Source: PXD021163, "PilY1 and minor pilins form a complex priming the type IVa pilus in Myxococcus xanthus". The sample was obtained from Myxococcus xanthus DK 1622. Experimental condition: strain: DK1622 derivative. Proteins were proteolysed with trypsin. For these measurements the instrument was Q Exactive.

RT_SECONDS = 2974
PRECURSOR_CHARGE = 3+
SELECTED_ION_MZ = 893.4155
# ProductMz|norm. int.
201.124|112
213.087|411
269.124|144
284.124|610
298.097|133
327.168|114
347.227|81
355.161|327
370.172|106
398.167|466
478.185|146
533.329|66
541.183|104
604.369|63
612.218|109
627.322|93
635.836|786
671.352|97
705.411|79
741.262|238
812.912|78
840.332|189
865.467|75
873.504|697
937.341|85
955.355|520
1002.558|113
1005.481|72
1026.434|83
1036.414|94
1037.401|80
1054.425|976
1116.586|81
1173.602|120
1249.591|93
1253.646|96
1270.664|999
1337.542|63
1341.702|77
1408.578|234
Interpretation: C(cam)HNEAEVDVPDAAPGNEPATASVSLK
Certainty: near certain
Calculated monoisotopic mass: 2677.2290 Da
Precursor mass error: -1.6 ppm
Precursor neutral mass: 2677.225 Da
Order not shown by the fragments: C1-H2, N3-E4, P10-A12, P18-A19, S22-V23, S24-K26
Peak assignments: int SL 201.12, int PD 213.09, int PGN 269.12, int PDA 284.12, b2+ 298.10, y3+ 347.23, int PDAA 355.16, int PGNE 398.17, b8++ 478.19, y5+ 533.33, b4+ 541.18, y6+ 604.37, b5+ 612.22, y13-NH3++ 627.32, y13++ 635.84, y14++ 671.35, y7+ 705.41, b6+ 741.26, y17++ 812.91, b7+ 840.33, y9+ 873.50, b8-H2O+ 937.34, b8+ 955.36, y10+ 1002.56, a9+ 1026.43, b9-H2O+ 1036.41, b9-NH3+ 1037.40, b9+ 1054.43, y11+ 1116.59, y12+ 1173.60, y13-NH3+ 1253.65, y13+ 1270.66, b12+ 1337.54, y14+ 1341.70, b13+ 1408.58